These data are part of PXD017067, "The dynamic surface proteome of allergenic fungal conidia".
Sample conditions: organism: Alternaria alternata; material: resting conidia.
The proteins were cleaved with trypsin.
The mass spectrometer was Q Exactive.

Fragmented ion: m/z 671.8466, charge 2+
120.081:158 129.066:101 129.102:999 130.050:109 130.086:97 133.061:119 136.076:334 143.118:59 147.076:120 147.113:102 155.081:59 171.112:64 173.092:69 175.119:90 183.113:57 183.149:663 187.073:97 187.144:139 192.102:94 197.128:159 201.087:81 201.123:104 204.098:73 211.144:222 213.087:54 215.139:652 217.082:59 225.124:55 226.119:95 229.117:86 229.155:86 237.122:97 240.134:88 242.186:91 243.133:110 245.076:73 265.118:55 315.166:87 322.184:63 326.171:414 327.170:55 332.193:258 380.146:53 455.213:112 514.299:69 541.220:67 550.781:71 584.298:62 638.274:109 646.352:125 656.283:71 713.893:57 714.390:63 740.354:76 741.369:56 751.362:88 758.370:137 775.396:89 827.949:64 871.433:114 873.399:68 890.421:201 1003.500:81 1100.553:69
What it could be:
1. EIPLDEGGSIKAN: 99%
Mods: none
Calculated monoisotopic mass: 1341.6776 Da
Mass error: +0.8 ppm
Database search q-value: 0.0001
Residues whose order the peaks leave open: E1-I2, G7-I10
Interpreted peaks: y1 = 133.061; y2-NH3 = 187.073; y2 = 204.098; a2 = 215.139; b2-H2O = 225.124; b2 = 243.133; y3-NH3 = 315.166; int(PLD) = 326.171; y3 = 332.193; int(PLDE) = 455.213; y5-H2O = 514.299; y11^2+ = 550.781; y7 = 646.352; y8-NH3 = 758.370; y8 = 775.396; y9-NH3 = 873.399; y9 = 890.421; y10 = 1003.500; y11 = 1100.553